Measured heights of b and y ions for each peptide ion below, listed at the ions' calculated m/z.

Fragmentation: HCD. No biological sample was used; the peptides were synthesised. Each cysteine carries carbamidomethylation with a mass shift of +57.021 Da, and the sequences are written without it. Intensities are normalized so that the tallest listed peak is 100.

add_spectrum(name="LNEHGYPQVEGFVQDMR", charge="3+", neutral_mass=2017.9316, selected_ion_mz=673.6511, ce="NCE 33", peakList=[(175.119, 18, "y1"), (228.134, 8, "b2"), (275.126, 1, "y4++"), (306.159, 73, "y2"), (324.660, 4, "y5++"), (357.177, 3, "b3"), (406.190, 6, "b7++"), (421.186, 16, "y3"), (470.220, 12, "b8++"), (494.236, 9, "b4"), (519.754, 3, "b9++"), (549.245, 39, "y4"), (551.257, 18, "b5"), (648.313, 40, "y5"), (653.316, 1, "y11++"), (686.320, 22, "b12++"), (714.321, 81, "b6"), (795.382, 21, "y6"), (811.373, 7, "b7"), (852.403, 100, "y7"), (939.432, 51, "b8"), (981.446, 66, "y8"), (1038.500, 10, "b9"), (1080.514, 26, "y9"), (1167.543, 2, "b10"), (1208.573, 2, "y10"), (1224.564, 8, "b11"), (1371.633, 2, "b12")])

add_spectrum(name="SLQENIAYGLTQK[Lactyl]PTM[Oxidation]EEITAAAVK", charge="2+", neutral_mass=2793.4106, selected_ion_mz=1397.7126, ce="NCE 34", peakList=[(201.123, 39, "b2"), (246.181, 34, "y2"), (317.218, 39, "y3"), (329.182, 67, "b3"), (388.255, 42, "y4"), (458.225, 48, "b4"), (459.293, 57, "y5"), (560.340, 62, "y6"), (572.267, 50, "b5"), (673.424, 39, "y7"), (685.352, 51, "b6"), (1276.645, 100, "y12")])

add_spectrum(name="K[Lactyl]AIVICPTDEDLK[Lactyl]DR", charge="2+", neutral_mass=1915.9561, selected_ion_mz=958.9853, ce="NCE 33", peakList=[(175.119, 18, "y1"), (272.160, 61, "b2"), (290.146, 3, "y2"), (385.245, 100, "b3"), (484.313, 22, "b4"), (490.262, 3, "y3"), (580.775, 2, "y9++"), (597.397, 3, "b5"), (603.346, 28, "y4"), (718.373, 7, "y5"), (847.416, 21, "y6"), (858.927, 1, "y14++"), (962.443, 4, "y7"), (1063.490, 6, "y8"), (1160.543, 63, "y9")])

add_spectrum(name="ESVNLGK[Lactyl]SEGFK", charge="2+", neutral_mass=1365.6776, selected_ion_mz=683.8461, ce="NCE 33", peakList=[(147.113, 97, "y1"), (217.082, 29, "b2"), (294.181, 7, "y2"), (351.203, 35, "y3"), (430.193, 9, "b4"), (480.245, 23, "y4"), (567.277, 54, "y5"), (767.393, 16, "y6"), (824.415, 100, "y7"), (937.499, 27, "y8"), (1051.542, 19, "y9")])

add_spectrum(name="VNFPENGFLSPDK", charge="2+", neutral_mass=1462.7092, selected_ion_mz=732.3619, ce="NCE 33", peakList=[(147.113, 7, "y1"), (214.119, 100, "b2"), (262.140, 5, "y2"), (359.193, 36, "y3"), (361.187, 11, "b3"), (446.225, 27, "y4"), (552.272, 35, "y10++"), (559.309, 9, "y5"), (625.806, 12, "y11++"), (706.377, 5, "y6"), (763.398, 11, "y7"), (877.441, 20, "y8"), (1006.484, 20, "y9"), (1103.537, 99, "y10"), (1250.605, 15, "y11"), (1364.648, 2, "y12")])

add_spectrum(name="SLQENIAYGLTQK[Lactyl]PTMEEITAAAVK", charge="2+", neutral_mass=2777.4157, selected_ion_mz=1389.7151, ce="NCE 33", peakList=[(147.113, 31, "y1"), (329.182, 31, "b3"), (560.340, 31, "y6"), (685.352, 49, "b6"), (756.389, 38, "b7"), (1062.550, 72, "y10"), (1260.650, 100, "y12"), (1460.766, 51, "y13"), (1689.873, 38, "y15"), (1859.978, 58, "y17")])

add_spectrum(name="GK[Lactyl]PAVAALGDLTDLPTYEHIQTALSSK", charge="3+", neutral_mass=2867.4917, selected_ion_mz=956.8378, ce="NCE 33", peakList=[(147.113, 5, "y1"), (234.145, 9, "y2"), (258.145, 49, "b2"), (321.177, 21, "y3"), (355.198, 5, "b3"), (424.248, 5, "y8++"), (426.235, 11, "b4"), (434.261, 11, "y4"), (492.777, 3, "y9++"), (505.298, 9, "y5"), (525.303, 10, "b5"), (557.299, 1, "y10++"), (596.340, 5, "b6"), (606.346, 11, "y6"), (638.830, 3, "y11++"), (667.377, 4, "b7"), (689.354, 2, "y12++"), (734.404, 20, "y7"), (737.880, 30, "y13++"), (780.461, 5, "b8"), (794.422, 13, "y14++"), (837.483, 1, "b9"), (847.488, 16, "y8"), (851.936, 4, "y15++"), (902.460, 6, "y16++"), (959.002, 4, "y17++"), (984.547, 23, "y9"), (1016.515, 4, "y18++"), (1045.026, 17, "y19++"), (1101.568, 7, "y20++"), (1113.590, 14, "y10"), (1137.087, 8, "y21++"), (1172.605, 10, "y22++"), (1222.139, 3, "y23++"), (1257.658, 4, "y24++"), (1276.653, 10, "y11"), (1306.184, 6, "y25++"), (1377.701, 8, "y12"), (1394.753, 1, "b14"), (1474.754, 100, "y13"), (1587.838, 14, "y14"), (1702.865, 10, "y15"), (1803.912, 10, "y16"), (1916.996, 2, "y17")])

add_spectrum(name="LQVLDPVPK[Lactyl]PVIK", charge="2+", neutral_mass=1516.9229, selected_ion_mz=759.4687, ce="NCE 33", peakList=[(147.113, 5, "y1"), (242.150, 100, "b2"), (260.197, 6, "y2"), (341.218, 34, "b3"), (359.265, 1, "y3"), (377.247, 3, "y6++"), (454.302, 1, "b4"), (456.318, 48, "y4"), (475.308, 1, "y8++"), (569.329, 3, "b5"), (656.434, 3, "y5"), (753.487, 68, "y6"), (765.451, 1, "b7"), (852.555, 4, "y7"), (949.608, 57, "y8"), (1064.635, 18, "y9"), (1177.719, 14, "y10"), (1276.787, 10, "y11")])